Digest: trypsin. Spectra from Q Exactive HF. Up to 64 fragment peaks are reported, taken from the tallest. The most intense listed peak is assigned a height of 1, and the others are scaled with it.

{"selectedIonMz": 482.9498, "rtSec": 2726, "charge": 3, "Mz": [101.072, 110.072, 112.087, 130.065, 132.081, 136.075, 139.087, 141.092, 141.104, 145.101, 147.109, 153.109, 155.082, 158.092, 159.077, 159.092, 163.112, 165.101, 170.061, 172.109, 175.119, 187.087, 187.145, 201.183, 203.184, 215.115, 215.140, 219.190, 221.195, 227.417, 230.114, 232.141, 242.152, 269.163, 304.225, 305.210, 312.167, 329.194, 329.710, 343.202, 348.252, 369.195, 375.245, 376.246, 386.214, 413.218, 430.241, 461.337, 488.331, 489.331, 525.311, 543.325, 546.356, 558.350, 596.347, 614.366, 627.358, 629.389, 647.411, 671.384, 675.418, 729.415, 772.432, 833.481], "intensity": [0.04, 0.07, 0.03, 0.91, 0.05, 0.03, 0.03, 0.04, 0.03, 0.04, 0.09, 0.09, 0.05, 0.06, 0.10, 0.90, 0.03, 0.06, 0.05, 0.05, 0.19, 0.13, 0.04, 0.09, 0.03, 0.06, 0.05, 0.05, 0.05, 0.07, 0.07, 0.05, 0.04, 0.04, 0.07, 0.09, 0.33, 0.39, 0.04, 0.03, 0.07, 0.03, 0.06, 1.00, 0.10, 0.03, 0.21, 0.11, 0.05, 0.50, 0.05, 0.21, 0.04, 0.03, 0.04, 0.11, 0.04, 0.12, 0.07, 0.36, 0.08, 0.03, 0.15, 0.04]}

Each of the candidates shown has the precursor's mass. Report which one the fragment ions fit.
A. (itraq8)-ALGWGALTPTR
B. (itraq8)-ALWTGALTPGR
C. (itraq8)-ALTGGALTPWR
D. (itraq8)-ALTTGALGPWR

Choice B ((itraq8)-ALWTGALTPGR). Count of matched b and y ions: 4 for A, 13 for B, 4 for C and 3 for D.

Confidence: 99%
Interpreted peaks:
y1	175.12
y2	232.14
y3	329.19
y3++	165.10
y4	430.24
y5	543.33
y6	614.37
y7	671.38
y8	772.43
b1	376.25
b2	489.33
b3	675.42
b5	833.48
y1-NH3	158.09
y2-NH3	215.12
y3-NH3	312.17
y4-NH3	413.22
y5-H2O	525.31
y6-H2O	596.35
a1	348.25
a2	461.34
int. PG	155.08
int. TG	159.08
int. LT-CO	187.15
int. LT	215.14
int. TGA	230.11
int. GAL	242.15
immonium R-NH3	112.09
immonium W	159.09
intact tag	305.21